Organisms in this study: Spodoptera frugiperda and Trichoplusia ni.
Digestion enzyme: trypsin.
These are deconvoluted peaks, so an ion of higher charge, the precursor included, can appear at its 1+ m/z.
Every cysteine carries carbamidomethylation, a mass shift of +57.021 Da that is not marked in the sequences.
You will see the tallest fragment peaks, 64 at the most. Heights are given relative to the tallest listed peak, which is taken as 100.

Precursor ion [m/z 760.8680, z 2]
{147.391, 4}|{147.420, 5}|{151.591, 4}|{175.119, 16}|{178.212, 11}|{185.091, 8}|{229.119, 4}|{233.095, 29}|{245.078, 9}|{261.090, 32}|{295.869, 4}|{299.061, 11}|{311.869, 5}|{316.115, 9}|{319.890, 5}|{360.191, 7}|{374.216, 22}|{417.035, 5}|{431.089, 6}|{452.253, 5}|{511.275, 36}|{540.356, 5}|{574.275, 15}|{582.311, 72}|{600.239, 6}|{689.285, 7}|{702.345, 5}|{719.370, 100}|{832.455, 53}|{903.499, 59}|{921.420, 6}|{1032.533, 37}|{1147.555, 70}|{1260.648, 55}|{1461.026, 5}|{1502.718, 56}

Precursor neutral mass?
1519.721 Da [(m/z − 1.00728) × 2].

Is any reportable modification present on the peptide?
Nope.

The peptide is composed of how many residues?
Length: 13 residues.

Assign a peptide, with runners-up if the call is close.
EMIDEALHAHAQR [confident]

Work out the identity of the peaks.
175.119	y1
229.119	internal-ID
233.095	a2
245.078	internal-DE
261.090	b2
316.115	internal-DEA
360.191	y6²⁺
374.216	y3
452.253	y8²⁺
511.275	y4
582.311	y5
600.239	b5-H2O
689.285	b6
702.345	y6-NH3
719.370	y6
832.455	y7
903.499	y8
921.420	b8-H2O
1032.533	y9
1147.555	y10
1260.648	y11

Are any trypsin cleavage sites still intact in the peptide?
Zero missed sites.

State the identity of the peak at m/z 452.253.
The identity of the m/z 452.253 peak is y8²⁺: the last 8 residues (ALHAHAQR), charge 2+.

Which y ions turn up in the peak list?
y1, y3, y4, y5, y6, y7, y8, y9, y10 and y11.